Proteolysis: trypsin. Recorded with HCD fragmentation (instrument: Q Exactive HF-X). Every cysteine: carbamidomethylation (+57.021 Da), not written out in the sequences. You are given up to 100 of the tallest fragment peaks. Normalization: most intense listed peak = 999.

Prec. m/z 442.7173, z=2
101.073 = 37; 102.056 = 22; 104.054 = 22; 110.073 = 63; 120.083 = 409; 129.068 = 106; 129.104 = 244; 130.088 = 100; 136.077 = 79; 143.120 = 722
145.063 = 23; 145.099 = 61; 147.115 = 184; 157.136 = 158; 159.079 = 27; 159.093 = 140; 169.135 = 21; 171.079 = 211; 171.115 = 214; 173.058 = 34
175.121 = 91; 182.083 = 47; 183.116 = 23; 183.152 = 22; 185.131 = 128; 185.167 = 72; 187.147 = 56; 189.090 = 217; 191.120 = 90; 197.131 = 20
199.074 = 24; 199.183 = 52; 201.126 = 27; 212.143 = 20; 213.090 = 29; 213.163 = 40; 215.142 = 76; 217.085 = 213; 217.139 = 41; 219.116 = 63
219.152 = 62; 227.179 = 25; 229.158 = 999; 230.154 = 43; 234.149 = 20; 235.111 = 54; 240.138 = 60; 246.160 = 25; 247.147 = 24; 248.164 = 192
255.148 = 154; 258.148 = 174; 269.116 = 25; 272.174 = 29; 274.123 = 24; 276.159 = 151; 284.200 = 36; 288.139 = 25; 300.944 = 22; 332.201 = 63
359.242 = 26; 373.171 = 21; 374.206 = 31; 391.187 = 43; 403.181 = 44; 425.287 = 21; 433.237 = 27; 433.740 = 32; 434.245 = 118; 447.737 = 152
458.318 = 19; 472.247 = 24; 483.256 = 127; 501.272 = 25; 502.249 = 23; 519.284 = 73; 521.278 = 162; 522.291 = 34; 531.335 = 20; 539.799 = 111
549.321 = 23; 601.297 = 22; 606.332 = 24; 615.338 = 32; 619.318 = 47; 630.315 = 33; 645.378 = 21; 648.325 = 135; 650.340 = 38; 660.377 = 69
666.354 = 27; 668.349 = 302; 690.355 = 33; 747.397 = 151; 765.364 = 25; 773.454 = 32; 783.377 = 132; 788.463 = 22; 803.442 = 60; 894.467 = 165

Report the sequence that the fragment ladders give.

The neutral mass calculated from the precursor m/z 442.7173 and charge 2+ is 883.420 Da.

y series read C-terminus first; origin at water plus a proton (19.018):
y1 147.115: +128.097 = K
y2 248.164: +101.049 = T
y3 434.245: +186.081 = W
y4 521.278: +87.033 = S
y5 668.349: +147.071 = F
y6 783.377: +115.028 = D
From the last y ion up to MH+: 101.05 = T

The peptide assignment is TDFSWTK, for which the calculated mass is 883.408 Da.

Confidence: 0.99
Matched peaks:
| m/z | ion |
|---|---|
| 120.083 | Imm-F |
| 668.349 | y5 |
| 129.104 | y1-H2O |
| 189.090 | a2 |
| 217.085 | b2 |
| 248.164 | y2 |
| 147.115 | y1 |
| 521.278 | y4 |
| 159.093 | Imm-W |
| 783.377 | y6 |
| 434.245 | y3 |
| 130.088 | y1-NH3 |
| 230.154 | y2-H2O |
| 650.340 | y5-H2O |
| 765.364 | y6-H2O |
| 199.074 | b2-H2O |